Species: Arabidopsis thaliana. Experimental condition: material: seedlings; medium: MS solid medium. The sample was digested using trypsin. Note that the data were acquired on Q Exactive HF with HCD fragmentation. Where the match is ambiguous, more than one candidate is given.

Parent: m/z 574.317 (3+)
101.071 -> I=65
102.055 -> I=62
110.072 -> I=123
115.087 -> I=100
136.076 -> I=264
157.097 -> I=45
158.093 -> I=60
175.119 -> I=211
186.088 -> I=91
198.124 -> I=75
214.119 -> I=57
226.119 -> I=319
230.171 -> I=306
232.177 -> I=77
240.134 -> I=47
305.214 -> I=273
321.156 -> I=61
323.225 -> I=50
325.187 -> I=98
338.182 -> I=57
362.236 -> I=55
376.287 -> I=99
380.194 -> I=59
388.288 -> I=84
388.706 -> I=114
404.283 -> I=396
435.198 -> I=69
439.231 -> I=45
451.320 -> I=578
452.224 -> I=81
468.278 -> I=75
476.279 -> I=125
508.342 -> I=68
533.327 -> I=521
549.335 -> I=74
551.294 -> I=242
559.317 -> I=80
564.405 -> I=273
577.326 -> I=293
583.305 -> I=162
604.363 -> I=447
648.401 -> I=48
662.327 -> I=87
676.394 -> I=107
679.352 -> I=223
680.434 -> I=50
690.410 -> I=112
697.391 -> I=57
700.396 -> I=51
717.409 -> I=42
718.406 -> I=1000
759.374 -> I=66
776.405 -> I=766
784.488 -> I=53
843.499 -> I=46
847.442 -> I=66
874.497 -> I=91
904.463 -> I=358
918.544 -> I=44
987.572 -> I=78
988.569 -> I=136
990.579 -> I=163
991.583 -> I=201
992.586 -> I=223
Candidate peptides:
  [TMTpro]-VEANVGAPQVNYR: 99%
Bonds covered: 12 of 12 | Precursor neutral mass: 1719.929 Da | Order not fixed by the main ion series: none
Labelled peaks:
101.071 imm(Q)
102.055 imm(E)
136.076 imm(Y)
157.097 internal VG
158.093 y1-NH3+
175.119 y1+
186.088 internal AN
198.124 internal PQ-CO
214.119 internal NV
226.119 internal PQ
305.214 whole tag
321.156 y2-NH3+
325.187 internal PQV
338.182 y2+
376.287 a1+
380.194 y6-NH3++
388.706 y6++
404.283 b1+
435.198 y3-NH3+
439.231 internal PQVN
452.224 y3+
533.327 b2+
551.294 y4+
604.363 b3+
662.327 y5-NH3+
679.352 y5+
690.410 a4+
700.396 b4-H2O+
718.406 b4+
759.374 y6-NH3+
776.405 y6+
847.442 y7+
874.497 b6+
904.463 y8+